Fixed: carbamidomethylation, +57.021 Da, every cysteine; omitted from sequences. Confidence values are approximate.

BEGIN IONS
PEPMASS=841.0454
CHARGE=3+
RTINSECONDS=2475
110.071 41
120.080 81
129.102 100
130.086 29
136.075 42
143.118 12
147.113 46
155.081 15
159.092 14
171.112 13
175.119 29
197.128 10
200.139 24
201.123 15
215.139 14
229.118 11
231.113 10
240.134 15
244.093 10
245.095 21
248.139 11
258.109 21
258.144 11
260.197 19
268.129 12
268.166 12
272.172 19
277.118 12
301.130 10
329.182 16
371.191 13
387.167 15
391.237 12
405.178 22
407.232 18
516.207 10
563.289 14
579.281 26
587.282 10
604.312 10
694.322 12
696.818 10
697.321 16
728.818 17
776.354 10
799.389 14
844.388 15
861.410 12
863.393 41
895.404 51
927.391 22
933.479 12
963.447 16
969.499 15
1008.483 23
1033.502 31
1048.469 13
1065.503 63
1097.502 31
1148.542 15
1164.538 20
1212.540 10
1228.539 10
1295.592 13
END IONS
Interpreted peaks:
120.080: Imm-F
129.102: y1-H2O
130.086: y1-NH3
147.113: y1
200.139: b2
240.134: GLS-H2O internal
258.144: GLS internal
260.197: y2
329.182: b3
387.167: EQF-H2O internal
405.178: EQF internal
407.232: y3
579.281: y5
587.282: b5-NH3
604.312: b5
696.818: y13-CH4SO 2+
697.321: y13-CH4SO 2+ iso1
728.818: y13 2+
844.388: b7-NH3
861.410: b7
863.393: y8-CH4SO
927.391: y8
1008.483: b8
1033.502: y10-CH4SO
1048.469: b9-NH3
1065.503: b9
1097.502: y10
1164.538: y11-CH4SO
1228.539: y11
Proposed sequence: AKEQFEQFGPMMGLSNM(ox)GDM(ox)IK
Match confidence: fair
Other possibilities: AKEQFEQFGPM(ox)M(ox)GLSNMGDMIK - speculative
Observed mass: 2520.114 Da

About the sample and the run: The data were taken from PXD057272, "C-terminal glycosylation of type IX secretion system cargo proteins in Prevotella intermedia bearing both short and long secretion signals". The sample comes from Prevotella intermedia ATCC 25611 = DSM 20706. Sample conditions: strain: ATCC 25611; medium: brain-heart infusion and tryptic soy broth with hemin, vitamin K and cysteine; time: 24 h growth. Digestion of the proteins employed trypsin. MS instrument: Orbitrap Fusion Lumos.